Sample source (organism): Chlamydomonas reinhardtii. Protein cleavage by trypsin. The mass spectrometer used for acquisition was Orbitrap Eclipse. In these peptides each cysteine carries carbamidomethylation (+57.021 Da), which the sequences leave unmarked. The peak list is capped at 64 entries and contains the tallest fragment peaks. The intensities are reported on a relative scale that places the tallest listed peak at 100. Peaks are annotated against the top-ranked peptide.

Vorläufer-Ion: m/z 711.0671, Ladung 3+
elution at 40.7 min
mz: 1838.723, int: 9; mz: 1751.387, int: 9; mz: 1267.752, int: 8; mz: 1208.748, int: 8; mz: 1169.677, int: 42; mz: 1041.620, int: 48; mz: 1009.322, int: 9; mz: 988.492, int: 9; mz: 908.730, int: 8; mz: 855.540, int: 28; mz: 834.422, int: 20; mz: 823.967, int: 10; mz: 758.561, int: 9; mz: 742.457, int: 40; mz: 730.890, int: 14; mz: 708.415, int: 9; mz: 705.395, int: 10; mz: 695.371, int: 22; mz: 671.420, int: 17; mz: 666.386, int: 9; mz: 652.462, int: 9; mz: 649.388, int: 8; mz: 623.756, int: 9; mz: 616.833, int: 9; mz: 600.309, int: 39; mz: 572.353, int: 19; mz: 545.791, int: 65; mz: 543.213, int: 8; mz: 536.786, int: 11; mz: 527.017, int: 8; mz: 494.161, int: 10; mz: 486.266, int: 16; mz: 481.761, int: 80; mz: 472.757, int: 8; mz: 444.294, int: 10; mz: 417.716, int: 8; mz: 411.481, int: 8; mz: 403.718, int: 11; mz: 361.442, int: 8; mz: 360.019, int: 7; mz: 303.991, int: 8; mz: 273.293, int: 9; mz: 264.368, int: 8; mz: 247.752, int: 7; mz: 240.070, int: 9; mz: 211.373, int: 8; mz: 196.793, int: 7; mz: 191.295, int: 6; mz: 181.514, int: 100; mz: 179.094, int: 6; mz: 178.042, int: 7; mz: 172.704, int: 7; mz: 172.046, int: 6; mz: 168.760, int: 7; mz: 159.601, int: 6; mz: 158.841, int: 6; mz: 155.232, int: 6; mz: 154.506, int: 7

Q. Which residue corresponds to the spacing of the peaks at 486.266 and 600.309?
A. Peak-to-peak difference 114.043; matches asparagine (N), residue mass 114.043.

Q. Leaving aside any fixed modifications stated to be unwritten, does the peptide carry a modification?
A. No, nothing to report.

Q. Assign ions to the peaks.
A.
* 417.716 = b7++
* 444.294 = y4+
* 472.757 = b8-H2O++
* 481.761 = b8++
* 486.266 = b4+
* 536.786 = b9-H2O++
* 545.791 = b9++
* 572.353 = y5+
* 600.309 = b5+
* 649.388 = y11++
* 671.420 = y6+
* 695.371 = b11++
* 705.395 = p-NH3+++
* 730.890 = b12++
* 742.457 = y7+
* 834.422 = b7+
* 855.540 = y8+
* 1041.620 = y9+
* 1169.677 = y10+

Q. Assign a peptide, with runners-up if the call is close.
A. LRTDNPHKQWLAVQLVGR
Confidence: almost certain

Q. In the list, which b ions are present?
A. b4, b5, b7, b8, b9, b11 and b12.

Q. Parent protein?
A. VHS domain-containing protein (CHLRE_13g585100v5, A0A2K3D0P9), residues 82 to 99.